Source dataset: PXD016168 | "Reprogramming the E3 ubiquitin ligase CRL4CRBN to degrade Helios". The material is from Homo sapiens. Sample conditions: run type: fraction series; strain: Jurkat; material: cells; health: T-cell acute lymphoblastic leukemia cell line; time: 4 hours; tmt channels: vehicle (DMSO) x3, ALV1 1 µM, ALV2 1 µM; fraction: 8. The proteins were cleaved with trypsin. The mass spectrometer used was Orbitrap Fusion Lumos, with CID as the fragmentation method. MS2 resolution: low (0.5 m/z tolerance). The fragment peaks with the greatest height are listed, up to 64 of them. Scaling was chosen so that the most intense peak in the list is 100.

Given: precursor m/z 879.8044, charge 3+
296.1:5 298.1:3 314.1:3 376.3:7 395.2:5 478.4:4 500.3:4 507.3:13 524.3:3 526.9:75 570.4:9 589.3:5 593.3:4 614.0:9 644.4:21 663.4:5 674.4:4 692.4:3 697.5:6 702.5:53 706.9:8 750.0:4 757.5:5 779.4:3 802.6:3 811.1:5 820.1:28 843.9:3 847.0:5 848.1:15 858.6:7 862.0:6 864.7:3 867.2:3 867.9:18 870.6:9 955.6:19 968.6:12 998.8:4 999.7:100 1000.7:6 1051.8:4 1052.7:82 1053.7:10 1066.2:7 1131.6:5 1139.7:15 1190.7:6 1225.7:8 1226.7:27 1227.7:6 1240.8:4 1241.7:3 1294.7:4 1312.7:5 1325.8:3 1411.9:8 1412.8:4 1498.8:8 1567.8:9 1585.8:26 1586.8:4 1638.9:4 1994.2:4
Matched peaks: y1 376.3 | y6^2 478.4 | y2 507.3 | y7^2 526.9 | y8^2 570.4 | b4 589.3 | y9^2 or y15^3 614.0 | y3 644.4 | y10^2 663.4 | a5 674.4 | b5 702.5 | b13^2 750.0 | y4 757.5 | y13-18^2 811.1 | y13^2 820.1 | y5 858.6 | b7 870.6 | y6 955.6 | y16^2 968.6 | b8 999.7 | b8 isotope 1000.7 | y7 1052.7 | b19^2 1066.2 | b20^2 1131.6 | y8 1139.7 | b10 1225.7 | y9 1226.7 | y9 isotope 1227.7 | b11-18 1294.7 | b11 1312.7 | y10 1325.8 | b12 1411.9 | b13 1498.8 | b14-18 1567.8 | b14 1585.8 | b14 isotope 1586.8 | y13 1638.9
Top candidate: (+229.16)-NTSGLPAEPESVSSPPTLHMK(+229.16) [99%]
Modifications: a TMT 6/10/11-plex tag on the N-terminus and a TMT 6/10/11-plex tag on K21 | Elemental formula: C109[13C]8H191N27[15N]2O37S | Error: +1.1 ppm | Cleavages seen: 15 of 20 | Source protein: MAX gene-associated protein (MGA, Q8IWI9) | Residues: 2950-2970 | Organism: Homo sapiens | Measured neutral mass: 2636.391 Da | Order not fixed by the main ion series: N1-G4, P6-A7, P9-E10